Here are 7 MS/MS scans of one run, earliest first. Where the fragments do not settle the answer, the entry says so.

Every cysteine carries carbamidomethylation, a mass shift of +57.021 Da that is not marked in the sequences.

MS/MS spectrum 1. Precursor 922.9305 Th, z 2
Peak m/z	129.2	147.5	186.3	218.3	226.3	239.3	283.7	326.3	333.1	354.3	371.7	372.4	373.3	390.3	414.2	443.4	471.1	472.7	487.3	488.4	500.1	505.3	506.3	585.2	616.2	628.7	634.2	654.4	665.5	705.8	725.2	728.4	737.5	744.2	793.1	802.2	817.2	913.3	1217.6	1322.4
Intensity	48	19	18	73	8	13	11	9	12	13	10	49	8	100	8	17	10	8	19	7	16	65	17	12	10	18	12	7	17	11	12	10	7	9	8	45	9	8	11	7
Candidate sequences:
  GKADAGKDANNPAEN[Deamidated]GDAK via the M+1 peak: 0.90
Marked peaks:
129.2  y1-H2O
147.5  y1
186.3  b2
218.3  y2
239.3  b3-H2O
333.1  y3
354.3  b4-H2O
372.4  b4
373.3  b4 iso1
390.3  y4
443.4  b5
487.3  y5-H2O
505.3  y5
506.3  y5 iso1
616.2  y6-H2O
628.7  b7
634.2  y6
802.2  y8
913.3  precursor-H2O^2

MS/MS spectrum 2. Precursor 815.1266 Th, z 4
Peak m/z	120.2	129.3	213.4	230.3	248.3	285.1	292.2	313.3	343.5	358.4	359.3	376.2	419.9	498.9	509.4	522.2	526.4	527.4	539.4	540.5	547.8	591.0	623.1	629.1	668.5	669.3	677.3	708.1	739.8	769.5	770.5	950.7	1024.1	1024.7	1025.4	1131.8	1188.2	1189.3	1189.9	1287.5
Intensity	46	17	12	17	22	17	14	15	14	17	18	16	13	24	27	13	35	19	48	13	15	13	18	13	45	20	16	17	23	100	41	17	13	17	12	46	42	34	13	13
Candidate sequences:
  KIANVPNTEEDEHFCDFVDNLTEYQTK via the M+1 peak: 0.75
  KIANVPN[Deamidated]TEEDEHFCDFVDNLTEYQTK: 0.05
Marked peaks for the first candidate:
120.2  imm(F)
230.3  y2-H2O
248.3  y2
313.3  b3
359.3  y3-NH3
376.2  y3
419.9  b8^2
498.9  y8^2
509.4  b5-NH3
526.4  b5
539.4  y4
540.5  y4 iso1
668.5  y5
669.3  y5 iso1
739.8  b13^2
769.5  y6
770.5  y6 iso1
1188.2  b20^2

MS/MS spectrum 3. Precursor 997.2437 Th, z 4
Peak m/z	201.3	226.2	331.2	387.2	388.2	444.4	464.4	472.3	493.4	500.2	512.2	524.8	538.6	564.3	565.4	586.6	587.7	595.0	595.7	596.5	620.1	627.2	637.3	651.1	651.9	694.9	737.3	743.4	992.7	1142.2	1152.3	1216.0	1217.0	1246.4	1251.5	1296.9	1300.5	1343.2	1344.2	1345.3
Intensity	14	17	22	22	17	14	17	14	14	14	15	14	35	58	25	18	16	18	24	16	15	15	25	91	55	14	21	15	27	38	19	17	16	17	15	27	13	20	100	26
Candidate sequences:
  KVQHAPPEMGPQPSAEASWQFFM[Oxidation]SDKPLN[Deamidated]LSVSLSK: 0.40
  KVQHAPPEMGPQ[Deamidated]PSAEASWQFFM[Oxidation]SDKPLNLSVSLSK: 0.15
  KVQHAPPEMGPQPSAEASWQFFM[Oxidation]SDKPLNLSVSLSK via the M+1 peak: 0.05
  KVQHAPPEMGPQPSAEASWQ[Deamidated]FFM[Oxidation]SDKPLNLSVSLSK: 0.05
Marked peaks for the first candidate:
331.2  b6^2
444.4  b8^2
493.4  b4
538.6  b10^2
564.3  b5
565.4  b5 iso1
651.1  b12^2
694.9  y13^2
1216.0  y21^2
1300.5  b12
1343.2  b24^2

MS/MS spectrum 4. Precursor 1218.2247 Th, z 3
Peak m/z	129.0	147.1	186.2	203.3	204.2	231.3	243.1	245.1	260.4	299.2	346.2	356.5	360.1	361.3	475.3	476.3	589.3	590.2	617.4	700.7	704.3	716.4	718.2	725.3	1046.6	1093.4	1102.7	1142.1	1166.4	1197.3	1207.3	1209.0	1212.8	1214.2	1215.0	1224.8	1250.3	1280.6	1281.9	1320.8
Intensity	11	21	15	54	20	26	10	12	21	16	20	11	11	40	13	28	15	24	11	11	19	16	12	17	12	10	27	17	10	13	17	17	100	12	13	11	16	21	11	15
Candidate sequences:
  MVDEDQDEEEEKDSILGQLQNLQNM[Oxidation]DLDTIK via the M+1 peak: 0.45
  MVDEDQDEEEEKDSILGQ[Deamidated]LQNLQNM[Oxidation]DLDTIK: 0.15
  MVDEDQDEEEEKDSILGQLQ[Deamidated]NLQNM[Oxidation]DLDTIK: 0.10
Marked peaks for the first candidate:
147.1  y1
203.3  a2
231.3  b2
260.4  y2
346.2  b3
361.3  y3
475.3  b4
476.3  y4
589.3  y5
590.2  b5
704.3  y6
718.2  b6
1093.4  y9
1102.7  b19^2
1166.4  b20^2
1320.8  y11

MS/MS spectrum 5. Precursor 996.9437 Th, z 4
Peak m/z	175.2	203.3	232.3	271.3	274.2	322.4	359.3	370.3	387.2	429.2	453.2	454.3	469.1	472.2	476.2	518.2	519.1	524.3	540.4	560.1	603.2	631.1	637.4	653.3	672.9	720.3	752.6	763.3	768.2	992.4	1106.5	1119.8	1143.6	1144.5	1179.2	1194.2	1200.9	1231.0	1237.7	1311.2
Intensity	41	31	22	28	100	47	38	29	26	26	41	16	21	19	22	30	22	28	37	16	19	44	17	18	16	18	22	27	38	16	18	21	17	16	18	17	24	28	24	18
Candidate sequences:
  MAAISESNINLCGSHCGVSIGEDGPSQ[Deamidated]M[Oxidation]ALEDLAMFR: 0.65
  MAAISESNINLCGSHCGVSIGEDGPSQ[Deamidated]MALEDLAM[Oxidation]FR: 0.10
  MAAISESNINLCGSHCGVSIGEDGPSQMALEDLAM[Oxidation]FR via the M+1 peak: 0.05
Marked peaks for the first candidate:
175.2  y1
203.3  b2
274.2  b3
322.4  y2
359.3  a4
387.2  b4
453.2  y3
454.3  y3 iso1
524.3  y4
603.2  b6
637.4  y5
752.6  y6
1200.9  y22^2

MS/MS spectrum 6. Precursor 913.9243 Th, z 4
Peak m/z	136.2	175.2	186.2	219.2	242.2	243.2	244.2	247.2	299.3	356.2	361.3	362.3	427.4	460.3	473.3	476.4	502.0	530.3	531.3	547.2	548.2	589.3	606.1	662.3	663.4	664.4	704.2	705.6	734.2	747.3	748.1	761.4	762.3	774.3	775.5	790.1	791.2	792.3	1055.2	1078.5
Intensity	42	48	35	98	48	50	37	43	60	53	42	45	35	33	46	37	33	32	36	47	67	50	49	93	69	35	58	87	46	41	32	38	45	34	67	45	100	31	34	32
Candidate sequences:
  M[Oxidation]VDEDQDEEEEKDSILGQLQNLQNMDLDTIK via the M+1 peak: 0.50
  M[Oxidation]VDEDQDEEEEKDSILGQLQNLQN[Deamidated]MDLDTIK: 0.25
  M[Oxidation]VDEDQDEEEEKDSILGQLQNLQ[Deamidated]NMDLDTIK: 0.10
The extra dalton could be deamidation or an isotope peak.
Marked peaks for the first candidate:
242.2  y2-H2O
247.2  b2
361.3  y3
362.3  b3
476.4  y4
589.3  y5
606.1  b5
704.2  y6
734.2  b6
747.3  b12^2

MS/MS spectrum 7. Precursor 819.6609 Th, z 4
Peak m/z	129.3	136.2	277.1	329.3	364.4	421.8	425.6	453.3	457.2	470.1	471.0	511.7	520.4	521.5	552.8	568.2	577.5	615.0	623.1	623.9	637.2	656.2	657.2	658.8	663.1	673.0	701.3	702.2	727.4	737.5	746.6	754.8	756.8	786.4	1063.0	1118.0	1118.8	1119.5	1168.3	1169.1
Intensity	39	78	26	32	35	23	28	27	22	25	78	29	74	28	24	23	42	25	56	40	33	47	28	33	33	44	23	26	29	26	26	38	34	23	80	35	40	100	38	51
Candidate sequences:
  VSVEQIAN[Deamidated]VVLYSSDYYVKPVASEETQEK: 0.25
  VSVEQ[Deamidated]IANVVLYSSDYYVKPVASEETQEK: 0.20
  VSVEQIANVVLYSSDYYVKPVASEETQ[Deamidated]EK: 0.05
The fragments leave the site open.
Marked peaks for the first candidate:
129.3  y1-H2O
136.2  imm(Y)
421.8  b8^2
425.6  y7^2
656.2  b6
673.0  y12^2
727.4  b7
1118.8  y19^2
1168.3  y20^2

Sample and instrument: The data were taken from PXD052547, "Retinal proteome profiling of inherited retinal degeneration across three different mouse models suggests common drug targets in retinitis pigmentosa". Origin (species): Mus musculus. Conditions of this sample: material: retina; genotype: RhoP23H/WT heterozygous; health: retinitis pigmentosa model (autosomal dominant). Cleavage enzyme: trypsin. Acquisition details: instrument Orbitrap Fusion Lumos, fragmentation HCD. MS2 resolution: low (0.5 m/z tolerance).